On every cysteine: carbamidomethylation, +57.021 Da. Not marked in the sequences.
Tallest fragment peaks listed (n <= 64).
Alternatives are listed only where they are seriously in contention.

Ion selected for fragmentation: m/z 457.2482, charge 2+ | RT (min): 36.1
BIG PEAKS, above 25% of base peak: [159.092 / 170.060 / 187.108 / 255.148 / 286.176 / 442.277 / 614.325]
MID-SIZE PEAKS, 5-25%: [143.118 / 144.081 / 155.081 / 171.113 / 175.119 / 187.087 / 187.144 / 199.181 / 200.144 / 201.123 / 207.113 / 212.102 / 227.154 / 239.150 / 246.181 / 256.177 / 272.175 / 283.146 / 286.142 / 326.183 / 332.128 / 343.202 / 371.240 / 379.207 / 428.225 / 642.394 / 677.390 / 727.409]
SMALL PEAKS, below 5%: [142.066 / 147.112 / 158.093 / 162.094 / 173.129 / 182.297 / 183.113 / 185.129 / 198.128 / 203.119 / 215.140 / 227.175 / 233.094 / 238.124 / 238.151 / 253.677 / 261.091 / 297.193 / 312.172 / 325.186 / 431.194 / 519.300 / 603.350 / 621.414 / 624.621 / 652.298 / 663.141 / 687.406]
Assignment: WLGDVRPA
Estimated probability: 99%
Close rivals: n/a
Mods: none
Chemical formula: C42H64N12O11
Intensity explained: 36%
Bonds covered: 4 of 7
Protein: 2-iminobutanoate/2-iminopropanoate deaminase (MMYC01_203572, A0A175W9E9)
Residues: 96-103
Order not fixed by the main ion series: G3-D4, V5-R6, P7-A8
Fragment assignments: 187.108 y2 | 442.277 y4 | 614.325 y6 | 727.409 y7 | 326.183 y3-NH3 | 272.175 a2 | 428.225 internal GDVR | 159.092 imm(W)

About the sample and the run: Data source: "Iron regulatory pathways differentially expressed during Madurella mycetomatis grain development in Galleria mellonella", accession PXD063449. Source species: Madurella mycetomatis. Experimental condition: strain: MM55; material: mycelia; treatment: iron limitation; time: 7 days; medium: iron-deplete yeast nitrogen base with glucose and glutamine, pH 6.5; extract: SDS lysate, FASP tryptic digest. The digest was prepared with trypsin. MS/MS on Q Exactive, fragmentation by HCD.